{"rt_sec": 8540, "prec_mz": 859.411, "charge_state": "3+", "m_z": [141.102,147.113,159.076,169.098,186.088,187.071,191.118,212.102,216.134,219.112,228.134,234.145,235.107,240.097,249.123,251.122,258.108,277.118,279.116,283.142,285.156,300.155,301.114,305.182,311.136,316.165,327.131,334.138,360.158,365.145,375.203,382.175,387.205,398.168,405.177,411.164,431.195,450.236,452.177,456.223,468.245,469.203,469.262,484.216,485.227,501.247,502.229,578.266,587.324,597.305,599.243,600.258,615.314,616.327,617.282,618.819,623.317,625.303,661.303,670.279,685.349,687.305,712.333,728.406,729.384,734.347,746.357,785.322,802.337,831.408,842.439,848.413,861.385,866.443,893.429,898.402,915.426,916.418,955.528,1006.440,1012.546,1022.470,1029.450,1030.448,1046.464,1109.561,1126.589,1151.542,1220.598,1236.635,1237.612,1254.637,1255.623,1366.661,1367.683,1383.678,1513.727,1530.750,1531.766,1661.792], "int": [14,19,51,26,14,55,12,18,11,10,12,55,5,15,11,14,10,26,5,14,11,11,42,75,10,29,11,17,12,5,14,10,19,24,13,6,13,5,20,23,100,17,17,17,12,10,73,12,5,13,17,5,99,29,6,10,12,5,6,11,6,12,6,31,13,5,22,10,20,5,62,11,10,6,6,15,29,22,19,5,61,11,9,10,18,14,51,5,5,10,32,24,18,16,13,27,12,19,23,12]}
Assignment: DANPAFADLMFEQNGLNLFYASK (99%)
PTMs: none
Formula: C117H170N28O36S
Intensity explained: 82%
Cleavages seen: 20 of 22
Precursor neutral mass: 2575.211 Da
What each peak is: 141.102 int. PA-CO, 147.113 y1, 159.076 a2, 169.098 int. PA, 186.088 int. AN, 187.071 b2, 191.118 int. AF-CO, 212.102 int. NP, 216.134 y2-H2O, 219.112 int. AF, 228.134 int. LN, 234.145 y2, 235.107 int. YA, 240.097 int. EQ-H2O, 249.123 int. FE-CO, 251.122 int. MF-CO, 258.108 int. EQ, 277.118 int. FE, 279.116 int. MF, 283.142 int. ANP, 285.156 int. NGL, 300.155 int. ADL, 301.114 b3, 305.182 y3, 316.165 int. PAF, 334.138 int. FAD, 360.158 int. DLM, 375.203 int. NLF, 382.175 int. FYA, 387.205 int. PAFA, 398.168 b4, 405.177 int. FEQ, 431.195 int. ADLM, 450.236 y4-H2O, 452.177 b5-NH3, 468.245 y4, 469.203 b5, 469.262 y8-H2O²⁺, 502.229 int. PAFAD, 597.305 y5-H2O, 599.243 b6-NH3, 615.314 y5, 618.819 y11-H2O²⁺, 670.279 b7-NH3, 687.305 b7, 728.406 y6, 785.322 b8-NH3, 802.337 b8, 831.408 y14²⁺, 842.439 y7, 898.402 b9-NH3, 915.426 b9, 955.528 y8, 1012.546 y9, 1046.464 b10, 1109.561 y10-NH3, 1126.589 y10, 1236.635 y11-H2O, 1237.612 y11-NH3, 1254.637 y11, 1366.661 y12-NH3, 1383.678 y12, 1513.727 y13-NH3, 1530.750 y13, 1531.766 y13 13C, 1661.792 y14

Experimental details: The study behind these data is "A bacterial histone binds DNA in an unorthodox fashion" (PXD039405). The sample: organism: Bdellovibrio bacteriovorus; material: cells; extract: whole cell extract; method: Q Exactive, HCD, 120 min gradient. Digestion was done with trypsin. Note that fragmentation was by HCD.